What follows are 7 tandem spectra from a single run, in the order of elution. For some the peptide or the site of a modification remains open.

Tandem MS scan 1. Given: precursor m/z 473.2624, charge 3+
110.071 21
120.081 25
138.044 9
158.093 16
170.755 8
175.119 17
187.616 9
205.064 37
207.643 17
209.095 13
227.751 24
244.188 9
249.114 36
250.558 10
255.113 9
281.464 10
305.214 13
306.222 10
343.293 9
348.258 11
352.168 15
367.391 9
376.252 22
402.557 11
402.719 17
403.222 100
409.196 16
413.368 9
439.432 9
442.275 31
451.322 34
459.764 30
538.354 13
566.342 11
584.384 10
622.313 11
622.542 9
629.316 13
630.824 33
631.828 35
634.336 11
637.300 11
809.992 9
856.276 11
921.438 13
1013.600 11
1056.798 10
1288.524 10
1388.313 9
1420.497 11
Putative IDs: unassigned

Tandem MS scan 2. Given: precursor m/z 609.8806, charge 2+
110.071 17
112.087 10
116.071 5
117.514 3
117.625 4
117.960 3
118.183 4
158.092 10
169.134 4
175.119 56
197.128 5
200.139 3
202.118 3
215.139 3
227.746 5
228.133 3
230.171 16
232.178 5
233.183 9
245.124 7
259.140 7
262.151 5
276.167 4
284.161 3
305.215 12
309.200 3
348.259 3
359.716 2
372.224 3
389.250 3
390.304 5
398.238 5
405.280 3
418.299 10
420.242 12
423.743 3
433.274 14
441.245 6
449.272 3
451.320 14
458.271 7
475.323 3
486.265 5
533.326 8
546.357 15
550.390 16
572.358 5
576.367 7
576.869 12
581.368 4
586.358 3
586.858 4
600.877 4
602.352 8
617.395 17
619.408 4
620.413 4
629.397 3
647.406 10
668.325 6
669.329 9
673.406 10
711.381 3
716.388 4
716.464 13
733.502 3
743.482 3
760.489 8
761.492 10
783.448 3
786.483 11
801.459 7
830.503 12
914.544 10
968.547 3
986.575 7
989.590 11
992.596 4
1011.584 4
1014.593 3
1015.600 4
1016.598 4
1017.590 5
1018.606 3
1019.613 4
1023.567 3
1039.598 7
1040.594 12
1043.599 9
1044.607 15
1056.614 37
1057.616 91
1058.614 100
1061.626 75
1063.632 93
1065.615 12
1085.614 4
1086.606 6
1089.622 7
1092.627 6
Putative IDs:
  [TMTpro]-QLAVNLTR [high, 95%]
Elemental formula: C47[13C]7H96N14[15N]2O15; Mass error: +4.1 ppm; Matched intensity: 19%; Backbone bonds with an ion: 7 of 7; Protein: Methyltransferase-like protein 25B (METTL25B, Q96FB5); Organism: Homo sapiens
Assignments: 175.119 = y1, 617.395 = b3, 546.357 = b2, 433.274 = b1, 716.464 = b4, 305.215 = cleaved tag, 830.503 = b5, 786.483 = y7, 673.406 = y6, 112.087 = imm(R-17), 158.092 = y1-17, 259.140 = y2-17, 486.265 = y4-17, 600.877 = p-18(2+), 276.167 = y2, 405.280 = a1, 389.250 = y3, 372.224 = y3-17

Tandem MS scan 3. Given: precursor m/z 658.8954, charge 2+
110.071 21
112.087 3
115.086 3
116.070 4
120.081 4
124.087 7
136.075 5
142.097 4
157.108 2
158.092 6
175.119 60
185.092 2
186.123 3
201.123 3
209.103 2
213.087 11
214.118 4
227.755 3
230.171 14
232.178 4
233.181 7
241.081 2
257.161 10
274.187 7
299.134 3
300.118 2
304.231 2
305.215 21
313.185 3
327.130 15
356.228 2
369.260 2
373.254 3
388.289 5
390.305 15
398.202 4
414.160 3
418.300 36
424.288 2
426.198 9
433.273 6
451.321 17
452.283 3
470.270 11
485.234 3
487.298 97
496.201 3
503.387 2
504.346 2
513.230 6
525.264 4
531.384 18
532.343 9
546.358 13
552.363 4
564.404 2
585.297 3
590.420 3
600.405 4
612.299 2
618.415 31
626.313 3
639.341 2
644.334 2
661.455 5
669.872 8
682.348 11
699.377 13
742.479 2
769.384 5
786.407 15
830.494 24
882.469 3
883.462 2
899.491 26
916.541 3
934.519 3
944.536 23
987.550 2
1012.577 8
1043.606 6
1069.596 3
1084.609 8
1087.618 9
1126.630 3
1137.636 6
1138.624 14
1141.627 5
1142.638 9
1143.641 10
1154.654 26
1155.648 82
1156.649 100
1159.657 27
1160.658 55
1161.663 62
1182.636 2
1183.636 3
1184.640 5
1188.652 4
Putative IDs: no confident match

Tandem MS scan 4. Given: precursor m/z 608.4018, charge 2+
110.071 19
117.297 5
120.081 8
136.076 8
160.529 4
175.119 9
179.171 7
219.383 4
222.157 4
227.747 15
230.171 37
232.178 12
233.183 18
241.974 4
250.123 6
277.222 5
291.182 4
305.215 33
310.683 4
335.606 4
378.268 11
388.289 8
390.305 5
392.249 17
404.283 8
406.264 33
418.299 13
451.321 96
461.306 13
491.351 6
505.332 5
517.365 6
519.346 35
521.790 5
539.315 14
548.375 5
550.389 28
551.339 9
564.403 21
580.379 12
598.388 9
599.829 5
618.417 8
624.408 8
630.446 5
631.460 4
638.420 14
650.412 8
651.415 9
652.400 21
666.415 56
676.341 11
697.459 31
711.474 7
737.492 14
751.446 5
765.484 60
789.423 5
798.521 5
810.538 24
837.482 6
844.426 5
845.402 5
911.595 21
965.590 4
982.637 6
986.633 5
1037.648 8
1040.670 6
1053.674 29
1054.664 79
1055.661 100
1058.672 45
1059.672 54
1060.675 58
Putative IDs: unidentified

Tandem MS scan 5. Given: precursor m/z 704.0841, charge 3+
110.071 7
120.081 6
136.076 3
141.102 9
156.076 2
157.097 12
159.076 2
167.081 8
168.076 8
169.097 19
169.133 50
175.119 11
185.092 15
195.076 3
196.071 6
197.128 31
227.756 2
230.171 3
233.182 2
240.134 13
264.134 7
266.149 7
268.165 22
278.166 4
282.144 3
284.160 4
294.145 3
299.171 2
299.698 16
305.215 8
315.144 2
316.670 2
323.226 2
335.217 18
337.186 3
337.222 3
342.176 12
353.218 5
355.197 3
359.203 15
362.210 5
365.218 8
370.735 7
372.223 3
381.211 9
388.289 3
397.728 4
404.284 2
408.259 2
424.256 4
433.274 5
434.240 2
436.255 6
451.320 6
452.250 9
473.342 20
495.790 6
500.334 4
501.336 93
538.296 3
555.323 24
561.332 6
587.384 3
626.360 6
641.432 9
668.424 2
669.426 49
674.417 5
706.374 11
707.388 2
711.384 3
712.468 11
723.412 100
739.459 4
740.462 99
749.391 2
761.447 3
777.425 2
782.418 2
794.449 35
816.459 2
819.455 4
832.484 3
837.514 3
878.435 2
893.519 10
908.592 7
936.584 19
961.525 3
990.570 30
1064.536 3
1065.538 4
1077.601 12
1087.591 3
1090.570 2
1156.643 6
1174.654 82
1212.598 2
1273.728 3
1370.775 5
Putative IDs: no confident match

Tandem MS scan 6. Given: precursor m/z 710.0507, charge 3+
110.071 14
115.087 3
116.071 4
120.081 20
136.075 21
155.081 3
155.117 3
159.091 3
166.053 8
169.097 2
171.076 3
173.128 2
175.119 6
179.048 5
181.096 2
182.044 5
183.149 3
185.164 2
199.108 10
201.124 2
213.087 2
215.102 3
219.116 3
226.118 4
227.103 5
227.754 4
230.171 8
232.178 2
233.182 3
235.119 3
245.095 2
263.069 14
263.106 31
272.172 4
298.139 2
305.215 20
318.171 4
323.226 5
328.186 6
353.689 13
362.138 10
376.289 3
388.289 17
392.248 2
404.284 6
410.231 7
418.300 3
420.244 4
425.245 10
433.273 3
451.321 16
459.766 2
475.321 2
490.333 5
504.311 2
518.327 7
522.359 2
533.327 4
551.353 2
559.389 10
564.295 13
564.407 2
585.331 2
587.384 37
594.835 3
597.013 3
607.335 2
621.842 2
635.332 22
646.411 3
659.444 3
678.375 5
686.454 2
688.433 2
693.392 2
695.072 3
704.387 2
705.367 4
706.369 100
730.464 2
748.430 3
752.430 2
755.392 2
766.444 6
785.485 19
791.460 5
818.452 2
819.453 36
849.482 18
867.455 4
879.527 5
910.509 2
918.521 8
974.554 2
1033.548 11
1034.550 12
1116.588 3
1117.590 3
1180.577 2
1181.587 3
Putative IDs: unknown

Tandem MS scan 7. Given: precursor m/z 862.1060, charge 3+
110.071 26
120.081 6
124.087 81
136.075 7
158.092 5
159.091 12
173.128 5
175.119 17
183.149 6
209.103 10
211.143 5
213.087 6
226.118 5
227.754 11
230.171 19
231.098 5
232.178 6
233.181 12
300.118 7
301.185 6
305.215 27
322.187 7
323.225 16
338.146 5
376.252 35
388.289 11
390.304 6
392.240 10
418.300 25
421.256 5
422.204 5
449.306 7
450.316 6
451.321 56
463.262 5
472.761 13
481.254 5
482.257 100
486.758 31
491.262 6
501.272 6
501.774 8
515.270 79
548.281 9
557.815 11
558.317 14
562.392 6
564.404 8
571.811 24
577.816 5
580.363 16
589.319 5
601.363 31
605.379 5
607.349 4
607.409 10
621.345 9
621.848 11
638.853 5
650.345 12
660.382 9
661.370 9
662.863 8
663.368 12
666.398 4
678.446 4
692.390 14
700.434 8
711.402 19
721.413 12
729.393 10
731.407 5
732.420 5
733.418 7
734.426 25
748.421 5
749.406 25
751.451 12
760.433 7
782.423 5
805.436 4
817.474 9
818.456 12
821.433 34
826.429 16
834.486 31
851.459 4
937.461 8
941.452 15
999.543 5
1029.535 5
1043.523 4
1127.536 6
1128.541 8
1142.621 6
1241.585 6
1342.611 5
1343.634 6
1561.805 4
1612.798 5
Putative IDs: no peptide assigned

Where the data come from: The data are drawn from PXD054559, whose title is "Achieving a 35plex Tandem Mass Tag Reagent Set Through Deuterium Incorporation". This one is from Homo sapiens. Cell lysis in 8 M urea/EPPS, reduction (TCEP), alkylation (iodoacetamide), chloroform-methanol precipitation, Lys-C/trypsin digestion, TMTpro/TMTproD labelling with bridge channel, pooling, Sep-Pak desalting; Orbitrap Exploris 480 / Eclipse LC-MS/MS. Experimental condition: material: cells. The proteins underwent trypsin digestion. Fragment ions were generated by HCD.